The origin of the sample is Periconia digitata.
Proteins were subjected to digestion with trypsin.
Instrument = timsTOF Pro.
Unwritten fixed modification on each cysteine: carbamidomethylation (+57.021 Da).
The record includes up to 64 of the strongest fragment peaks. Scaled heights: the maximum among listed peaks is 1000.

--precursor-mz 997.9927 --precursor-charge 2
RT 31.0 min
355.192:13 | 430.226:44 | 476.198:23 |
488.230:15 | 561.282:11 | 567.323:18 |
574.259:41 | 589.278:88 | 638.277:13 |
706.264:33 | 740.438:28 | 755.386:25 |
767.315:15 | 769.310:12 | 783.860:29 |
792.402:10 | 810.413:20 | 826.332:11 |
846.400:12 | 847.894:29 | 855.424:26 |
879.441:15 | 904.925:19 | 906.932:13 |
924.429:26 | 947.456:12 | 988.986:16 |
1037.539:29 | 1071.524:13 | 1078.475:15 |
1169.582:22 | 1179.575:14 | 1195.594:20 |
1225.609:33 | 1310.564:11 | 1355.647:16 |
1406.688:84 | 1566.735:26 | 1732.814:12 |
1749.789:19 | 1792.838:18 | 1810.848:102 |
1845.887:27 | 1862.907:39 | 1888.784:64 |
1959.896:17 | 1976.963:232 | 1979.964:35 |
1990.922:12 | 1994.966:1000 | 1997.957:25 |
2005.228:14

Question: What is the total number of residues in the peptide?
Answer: Peptide length = 19 residues.

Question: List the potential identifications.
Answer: {"AITSDTPNSALNNELAHLN": "99%"}

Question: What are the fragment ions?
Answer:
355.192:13 [b4-H2O] | 430.226:44 [unknown] | 476.198:23 [unknown] |
488.230:15 [b5] | 561.282:11 [a6] | 567.323:18 [y5] |
574.259:41 [unknown] | 589.278:88 [b6] | 638.277:13 [unknown] |
706.264:33 [unknown] | 740.438:28 [unknown] | 755.386:25 [unknown] |
767.315:15 [unknown] | 769.310:12 [unknown] | 783.860:29 [unknown] |
792.402:10 [y7-H2O] | 810.413:20 [y7] | 826.332:11 [unknown] |
846.400:12 [y16-H2O++] | 847.894:29 [unknown] | 855.424:26 [unknown] |
879.441:15 [unknown] | 904.925:19 [unknown] | 906.932:13 [unknown] |
924.429:26 [y8] | 947.456:12 [unknown] | 988.986:16 [precursor-H2O++] |
1037.539:29 [y9] | 1071.524:13 [b11] | 1078.475:15 [unknown] |
1169.582:22 [unknown] | 1179.575:14 [unknown] | 1195.594:20 [y11] |
1225.609:33 [unknown] | 1310.564:11 [unknown] | 1355.647:16 [unknown] |
1406.688:84 [y13] | 1566.735:26 [unknown] | 1732.814:12 [b17-NH3] |
1749.789:19 [unknown] | 1792.838:18 [y17-H2O] | 1810.848:102 [y17] |
1845.887:27 [b18-NH3] | 1862.907:39 [b18] | 1888.784:64 [unknown] |
1959.896:17 [unknown] | 1976.963:232 [unknown] | 1979.964:35 [unknown] |
1990.922:12 [unknown] | 1994.966:1000 [precursor] | 1997.957:25 [unknown] |
2005.228:14 [unknown]

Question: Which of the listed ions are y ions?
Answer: y5, y7, y8, y9, y11, y13 and y17.

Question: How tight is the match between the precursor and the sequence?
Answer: Theoretical m/z = 997.9925, thus error = +0.2 ppm.

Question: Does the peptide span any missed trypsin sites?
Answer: No, none.

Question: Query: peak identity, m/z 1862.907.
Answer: Peak at m/z 1862.907, assigned b18: the first 18 residues (AITSDTPNSALNNELAHL), charge 1+.